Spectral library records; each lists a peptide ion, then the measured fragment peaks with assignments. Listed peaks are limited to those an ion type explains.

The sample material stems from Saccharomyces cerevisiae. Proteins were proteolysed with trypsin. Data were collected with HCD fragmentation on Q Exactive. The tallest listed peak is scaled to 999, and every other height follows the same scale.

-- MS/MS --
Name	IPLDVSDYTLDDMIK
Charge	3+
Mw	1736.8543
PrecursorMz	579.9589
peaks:
129.102  45 y1-H2O
130.086  103 y1-NH3
136.076  999 immonium Y
147.112  156 y1
183.149  145 a2
187.107  37 int. VS
201.124  42 int. LD-CO
211.144  185 b2
229.117  43 int. LD
260.197  111 y2
326.171  281 int. PLD
344.145  133 int. LDD
362.100  139 int. DDM
391.238  105 y3
425.238  196 int. PLDV
439.256  120 b4
475.185  110 int. LDDM
506.264  108 y4
538.320  135 b5
607.349  43 b6-H2O
621.291  561 y5
627.298  147 int. PLDVSD
734.374  558 y6
740.380  519 b7
835.423  294 y7
903.449  108 b8
986.476  48 b9-H2O
Certainty: 98%

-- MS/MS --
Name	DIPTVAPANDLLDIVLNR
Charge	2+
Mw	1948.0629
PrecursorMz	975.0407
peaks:
171.112  27 int. VA
181.096  224 int. PT-H2O
199.107  209 int. PT
201.123  96 a2
289.160  34 y2
298.174  249 a3
369.211  279 int. PTVA
402.243  46 y3
409.206  122 b4-H2O
427.215  29 b4
501.310  44 y4
508.274  156 b5-H2O
526.282  42 b5
614.392  98 y5
676.874  30 y12²⁺
712.389  32 y13²⁺
842.498  41 y7
860.976  47 y16²⁺
955.598  90 y8
1070.613  88 y9
1255.697  43 y11
1352.746  999 y12
1423.786  375 y13
1522.837  38 y14
Certainty: 99%

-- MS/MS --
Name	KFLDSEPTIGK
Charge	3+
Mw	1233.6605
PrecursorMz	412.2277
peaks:
86.097  776 immonium L/I
102.055  999 immonium E
120.081  567 immonium F
129.102  826 y1-H2O
130.086  178 y1-NH3
147.113  197 y1
204.134  412 y2
258.164  464 y5²⁺
317.218  348 y3
389.255  92 b3
418.263  259 y4
504.279  96 b4
515.319  531 y5
573.303  175 b5-H2O
591.314  279 b5
Certainty: 99%